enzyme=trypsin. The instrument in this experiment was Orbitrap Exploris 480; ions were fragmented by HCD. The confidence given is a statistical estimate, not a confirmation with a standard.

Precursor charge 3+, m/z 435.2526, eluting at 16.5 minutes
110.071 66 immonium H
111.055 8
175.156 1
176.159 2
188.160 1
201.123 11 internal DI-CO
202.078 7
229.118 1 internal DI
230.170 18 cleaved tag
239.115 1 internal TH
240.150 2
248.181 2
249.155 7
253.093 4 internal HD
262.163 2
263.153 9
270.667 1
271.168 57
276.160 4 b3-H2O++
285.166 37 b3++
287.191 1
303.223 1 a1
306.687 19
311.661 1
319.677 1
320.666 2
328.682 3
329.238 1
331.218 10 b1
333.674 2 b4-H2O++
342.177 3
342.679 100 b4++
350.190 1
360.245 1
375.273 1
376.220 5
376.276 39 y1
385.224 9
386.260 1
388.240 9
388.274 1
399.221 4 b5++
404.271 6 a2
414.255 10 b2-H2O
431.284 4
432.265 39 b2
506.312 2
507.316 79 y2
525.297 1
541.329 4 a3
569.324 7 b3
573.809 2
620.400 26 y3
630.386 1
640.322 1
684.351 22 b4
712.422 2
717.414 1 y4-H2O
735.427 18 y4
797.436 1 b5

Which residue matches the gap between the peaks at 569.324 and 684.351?
The distance between the peaks is 115.027, which fits the residue mass of aspartate (D), 115.027.

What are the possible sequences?
[+229.1629]-TTHDIMK[+229.1629]
Estimated probability: 99%

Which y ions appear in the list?
y1, y2, y3 and y4.